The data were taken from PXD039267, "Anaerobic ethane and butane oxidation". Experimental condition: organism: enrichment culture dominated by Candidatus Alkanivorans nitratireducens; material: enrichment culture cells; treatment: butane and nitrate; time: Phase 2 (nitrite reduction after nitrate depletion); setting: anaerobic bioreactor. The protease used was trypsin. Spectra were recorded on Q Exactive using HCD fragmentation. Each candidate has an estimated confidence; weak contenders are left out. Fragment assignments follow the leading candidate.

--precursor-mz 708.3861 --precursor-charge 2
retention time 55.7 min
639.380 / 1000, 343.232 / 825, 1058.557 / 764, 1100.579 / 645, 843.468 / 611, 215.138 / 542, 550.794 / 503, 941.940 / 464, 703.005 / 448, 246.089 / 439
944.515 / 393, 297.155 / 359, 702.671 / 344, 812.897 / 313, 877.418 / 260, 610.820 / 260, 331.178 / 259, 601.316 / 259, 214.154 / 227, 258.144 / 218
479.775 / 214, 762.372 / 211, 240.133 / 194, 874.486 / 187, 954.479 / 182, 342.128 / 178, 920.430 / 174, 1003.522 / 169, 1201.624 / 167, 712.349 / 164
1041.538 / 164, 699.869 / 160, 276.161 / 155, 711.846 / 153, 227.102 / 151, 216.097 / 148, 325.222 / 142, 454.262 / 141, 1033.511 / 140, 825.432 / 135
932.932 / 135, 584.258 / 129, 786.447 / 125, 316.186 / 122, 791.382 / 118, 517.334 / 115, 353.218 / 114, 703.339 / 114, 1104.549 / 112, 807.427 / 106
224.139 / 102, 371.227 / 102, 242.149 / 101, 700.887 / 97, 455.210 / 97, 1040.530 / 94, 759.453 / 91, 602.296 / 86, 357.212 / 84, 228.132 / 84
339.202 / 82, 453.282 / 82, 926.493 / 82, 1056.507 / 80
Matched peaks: 517.33 = y4, 759.45 = y6 +LE, 874.49 = y7 +D, 1003.52 = y8 +E, 1100.58 = y9 +P, 550.79 = y9(2+), 1201.62 = y10 +T, 601.32 = y10(2+), 215.14 = b2 +TL, 316.19 = b3 +T, 258.14 = y2-18, 371.23 = y3-18, 699.87 = precursor-17(2+), 342.13 = internal-PED, 455.21 = internal-PEDL, 584.26 = internal-PEDLE, 712.35 = internal-PEDLEK
Peptide candidates:
1) TLTPEDLEKIEK - 0.99
Modifications: none | Formula: C62H106N14O23 | Error: +1.5 ppm | Explained intensity: 26% | Backbone bonds with an ion: 6 of 11 | Neutral mass: 1414.758 Da | Residues whose order the peaks leave open: T1-L2, L7-E8, K9-K12